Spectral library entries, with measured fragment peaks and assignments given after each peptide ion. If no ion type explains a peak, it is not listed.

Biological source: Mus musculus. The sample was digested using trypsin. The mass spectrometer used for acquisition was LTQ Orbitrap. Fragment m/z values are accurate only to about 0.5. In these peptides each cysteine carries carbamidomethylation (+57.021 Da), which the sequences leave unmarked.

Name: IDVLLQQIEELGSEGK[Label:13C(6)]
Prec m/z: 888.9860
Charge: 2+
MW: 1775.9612
880.27	999 = precursor-H2O²⁺
1205.73	494 = y11-H2O
854.53	481 = y8
483.26	407 = y5
725.43	363 = y7
810.24	341 = b7
967.49	280 = y9
923.51	238 = b8
1181.69	216 = b10
554.25	170 = b5
426.30	166 = y4
924.49	158 = b8+i
596.35	156 = y6
441.27	151 = b4
1449.87	106 = y13
726.41	99 = y7+i
$$$$
Confidence: 0.99